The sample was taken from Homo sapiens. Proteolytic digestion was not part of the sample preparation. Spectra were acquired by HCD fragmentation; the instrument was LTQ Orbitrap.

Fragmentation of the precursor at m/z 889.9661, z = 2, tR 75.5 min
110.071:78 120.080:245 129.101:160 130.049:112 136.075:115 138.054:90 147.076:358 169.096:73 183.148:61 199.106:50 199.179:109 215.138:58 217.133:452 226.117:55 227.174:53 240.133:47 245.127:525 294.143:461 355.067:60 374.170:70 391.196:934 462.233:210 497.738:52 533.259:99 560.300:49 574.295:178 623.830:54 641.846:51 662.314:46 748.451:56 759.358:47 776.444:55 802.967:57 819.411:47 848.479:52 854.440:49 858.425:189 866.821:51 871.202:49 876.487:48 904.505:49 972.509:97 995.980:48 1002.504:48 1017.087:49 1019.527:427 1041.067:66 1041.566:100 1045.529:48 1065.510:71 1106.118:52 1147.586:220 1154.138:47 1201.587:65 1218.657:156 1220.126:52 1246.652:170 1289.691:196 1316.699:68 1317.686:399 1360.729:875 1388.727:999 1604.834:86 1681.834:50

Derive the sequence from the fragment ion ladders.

At charge 2+, a precursor m/z of 889.9661 gives a neutral mass of 1777.918 Da.

y ladder, read from the C-terminal end, beginning with water plus a proton (19.018):
y1 147.076: +128.058 = Q
y2 294.143: +147.067 = F
y3 391.196: +97.053 = P
y4 462.233: +71.037 = A
Beyond the last y ion, up to the whole peptide (MH+): 1316.69 = a gap, not read here

From a start of one proton (1.007), the b ions read from the N-terminal end:
b2 245.127: +244.120 = a gap, perhaps F + P, or L/I + M
b ion 776.444: +531.317 = a gap, not read here
b ion 904.505: +128.061 = Q
b ion 1019.527: +115.022 = D
b ion 1147.586: +128.059 = Q
b ion 1246.652: +99.066 = V
b ion 1317.686: +71.034 = A
b ion 1388.727: +71.041 = A
What is left from the last b ion to MH+ less water: 372.19 = a gap, not read here

The steps fix (244.120 Da)(531.317 Da)QDQVAAPFQ, where a mass stands for residues that they leave open.

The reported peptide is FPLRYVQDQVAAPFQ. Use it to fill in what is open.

244.120 = FP (calculated 244.121)
531.317 = LRYV (calculated 531.317)
The peptide's calculated mass is 1777.915 Da.

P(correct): 99%
Peak identities: 120.080 imm(F), 130.049 y1-NH3+, 136.075 imm(Y), 147.076 y1+, 169.096 AP internal, 217.133 a2+, 240.133 AAP internal, 245.127 b2+, 294.143 y2+, 374.170 y3-NH3+, 391.196 y3+, 462.233 y4+, 574.295 b9++, 623.830 b10++, 748.451 a6+, 776.444 b6+, 904.505 b7+, 1002.504 b8-NH3+, 1019.527 b8+, 1147.586 b9+, 1218.657 a10+, 1246.652 b10+, 1289.691 a11+, 1317.686 b11+, 1360.729 a12+, 1388.727 b12+